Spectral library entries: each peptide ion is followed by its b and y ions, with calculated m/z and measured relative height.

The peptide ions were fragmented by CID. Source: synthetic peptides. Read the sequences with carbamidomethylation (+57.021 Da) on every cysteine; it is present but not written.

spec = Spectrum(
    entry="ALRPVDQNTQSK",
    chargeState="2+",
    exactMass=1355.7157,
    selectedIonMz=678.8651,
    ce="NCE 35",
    MZ=[652.378, 705.353, 1016.501, 341.230, 1123.585, 894.479, 1210.617, 995.527, 234.145, 498.267, 537.351, 605.812, 780.436, 820.380, 586.805, 463.251, 643.347, 577.294, 362.203, 562.296, 447.743, 460.228, 1172.602, 438.282],
    h=[999, 427, 262, 257, 192, 137, 120, 104, 89, 82, 80, 76, 76, 73, 66, 59, 59, 57, 33, 31, 19, 7, 6, 6],
    annotation=["b6", "y6", "y9", "b3", "b10", "b8", "b11", "b9", "y2", "b9(2+)", "b5", "b11(2+)", "b7", "y7", "y10(2+)", "y4", "y11(2+)", "y5", "y3", "b10(2+)", "b8(2+)", "y8(2+)", "y10", "b4"]
)

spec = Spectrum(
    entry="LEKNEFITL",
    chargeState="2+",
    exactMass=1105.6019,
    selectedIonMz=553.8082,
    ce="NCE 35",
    MZ=[874.467, 488.261, 233.150, 864.483, 761.383, 614.314, 243.134, 243.140, 975.515, 493.302, 346.234, 437.737, 993.525, 371.229, 736.388, 497.266, 485.272, 622.345, 381.195, 432.745],
    h=[999, 621, 580, 319, 150, 120, 107, 107, 98, 86, 56, 41, 32, 28, 24, 20, 17, 8, 6, 1],
    annotation=["b7", "b8(2+)", "y2", "y7", "b6", "b5", "b2", "b4(2+)", "b8", "y4", "y3", "b7(2+)", "y8", "b3", "y6", "y8(2+)", "b4", "y5", "b6(2+)", "y7(2+)"]
)

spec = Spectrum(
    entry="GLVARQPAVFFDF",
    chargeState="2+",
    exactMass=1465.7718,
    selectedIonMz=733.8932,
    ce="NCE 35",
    MZ=[892.536, 575.250, 651.354, 1039.605, 593.840, 625.378, 842.408, 793.468, 520.306, 428.182, 674.318, 497.319, 1186.673, 281.113, 970.467, 1197.605, 648.840, 1126.568, 722.431, 446.772, 270.181, 341.218, 599.306, 1301.700, 1296.674, 313.193, 563.788, 705.382, 745.356, 397.238],
    h=[999, 414, 340, 278, 248, 218, 185, 144, 125, 85, 70, 70, 69, 68, 33, 28, 27, 22, 17, 15, 8, 7, 7, 5, 3, 3, 2, 2, 2, 2],
    annotation=["b9", "y4", "b12(2+)", "b10", "b11(2+)", "b6", "y7", "b8", "b10(2+)", "y3", "y5", "b5", "b11", "y2", "y8", "y10", "y11(2+)", "y9", "b7", "b9(2+)", "b3", "b4", "y10(2+)", "b12", "y11", "b6(2+)", "y9(2+)", "y12(2+)", "y6", "b8(2+)"]
)

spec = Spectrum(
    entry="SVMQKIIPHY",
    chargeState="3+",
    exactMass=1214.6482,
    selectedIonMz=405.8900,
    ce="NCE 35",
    MZ=[515.281, 416.193, 187.108, 687.386, 529.277, 344.197, 449.761, 574.302, 182.081, 517.794, 160.074, 642.361, 564.815, 385.732, 319.140, 321.684, 446.207, 287.655, 770.456, 265.142, 318.148, 208.600, 800.470, 898.515, 897.523],
    h=[999, 113, 86, 40, 32, 30, 22, 14, 12, 9, 9, 9, 8, 8, 7, 6, 5, 4, 4, 4, 3, 3, 1, 1, 1],
    annotation=["y8(2+)", "y3", "b2", "b6", "y4", "b6(2+)", "y7(2+)", "b5", "y1", "b9(2+)", "y2(2+)", "y5", "y9(2+)", "y6(2+)", "y2", "y5(2+)", "b4", "b5(2+)", "y6", "y4(2+)", "b3", "y3(2+)", "b7", "y7", "b8"]
)

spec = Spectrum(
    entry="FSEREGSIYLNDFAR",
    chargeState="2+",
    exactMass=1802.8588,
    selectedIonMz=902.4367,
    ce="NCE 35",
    MZ=[1411.649, 393.224, 720.865, 1155.579, 1284.622, 735.378, 1069.495, 1629.754, 1182.579, 649.294, 622.294, 1011.526, 785.386, 1296.622, 520.251, 1098.558, 828.902, 706.315, 706.328, 793.348, 508.251, 1558.717, 906.432, 506.267, 815.381, 898.442, 535.251, 397.177, 1656.798, 1440.723, 364.150, 578.293],
    h=[999, 620, 603, 280, 190, 126, 124, 115, 96, 93, 91, 85, 80, 79, 73, 68, 59, 58, 58, 51, 46, 36, 32, 27, 22, 18, 12, 9, 7, 6, 6, 6],
    annotation=["b12", "y3", "y12(2+)", "y10", "y11", "y6", "b9", "b14", "b10", "b5", "y5", "y8", "y13(2+)", "b11", "b4", "y9", "y14(2+)", "b6", "b12(2+)", "b7", "y4", "b13", "b8", "y8(2+)", "b14(2+)", "y7", "b9(2+)", "b7(2+)", "y14", "y12", "b3", "y10(2+)"]
)

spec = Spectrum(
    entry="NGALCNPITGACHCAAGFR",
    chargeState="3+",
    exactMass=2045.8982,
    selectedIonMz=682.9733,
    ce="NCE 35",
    MZ=[846.364, 902.906, 766.348, 709.327, 938.424, 243.109, 553.735, 356.193, 660.800, 604.258, 630.266, 966.935, 525.224, 1049.440, 516.224, 489.705, 1106.462, 521.283, 799.337, 936.901, 450.246, 941.451, 379.209, 863.366, 1069.510, 818.373, 763.818, 978.403, 341.160, 840.403, 1207.510, 261.145, 727.319, 998.472, 322.187, 1417.646, 1229.540],
    h=[999, 887, 413, 347, 121, 103, 73, 61, 45, 40, 35, 24, 22, 21, 20, 19, 18, 15, 14, 14, 13, 13, 11, 10, 9, 9, 8, 8, 6, 5, 5, 4, 4, 4, 3, 2, 1],
    annotation=["y15(2+)", "y16(2+)", "y14(2+)", "y13(2+)", "y17(2+)", "b3", "y10(2+)", "b4", "y12(2+)", "y11(2+)", "b6", "y18(2+)", "y9(2+)", "y9", "b5", "y8(2+)", "y10", "y5", "b15(2+)", "b18(2+)", "y4", "b9", "y3", "b17(2+)", "b11", "y7", "b14(2+)", "y8", "y6(2+)", "b8", "y11", "y5(2+)", "b7", "b10", "y2", "y13", "b12"]
)

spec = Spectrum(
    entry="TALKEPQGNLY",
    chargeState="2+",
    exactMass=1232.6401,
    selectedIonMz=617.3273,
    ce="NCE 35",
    MZ=[820.384, 531.285, 691.341, 543.314, 948.479, 939.489, 1061.563, 768.425, 414.271, 286.176, 295.165, 1052.573, 466.230, 825.446, 594.288, 566.803, 640.366, 182.081, 409.208, 173.092, 413.227, 474.743, 384.716, 1132.600, 320.687, 272.160],
    h=[999, 866, 771, 759, 609, 534, 533, 488, 292, 272, 248, 157, 107, 101, 57, 52, 49, 28, 26, 13, 12, 6, 6, 5, 1, 1],
    annotation=["y7", "y9(2+)", "y6", "b5", "y8", "b9", "y9", "b7", "b4", "b3", "y2", "b10", "y4", "b8", "y5", "y10(2+)", "b6", "y1", "y3", "b2", "b8(2+)", "y8(2+)", "b7(2+)", "y10", "b6(2+)", "b5(2+)"]
)

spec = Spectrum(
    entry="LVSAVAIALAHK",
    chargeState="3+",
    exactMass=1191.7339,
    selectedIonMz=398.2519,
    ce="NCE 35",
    MZ=[490.798, 540.332, 213.160, 447.282, 541.334, 411.763, 539.330, 468.293, 723.451, 652.414, 523.821, 300.192, 326.711, 355.209, 270.169, 362.229, 147.113, 284.172, 654.419, 725.456, 470.297, 822.520, 234.650, 371.229, 893.557, 178.108, 838.540],
    h=[999, 92, 82, 12, 11, 10, 8, 7, 3, 3, 3, 3, 3, 3, 2, 2, 2, 1, 1, 1, 1, 1, 1, 1, 1, 1, 1],
    annotation=["y10(2+)", "y11(2+)", "b2", "y9(2+)", "b6", "y8(2+)", "y5", "y4", "y7", "y6", "b11(2+)", "b3", "y6(2+)", "y3", "y5(2+)", "y7(2+)", "y1", "y2", "b7", "b8", "b5", "y8", "y4(2+)", "b4", "y9", "y3(2+)", "b9"]
)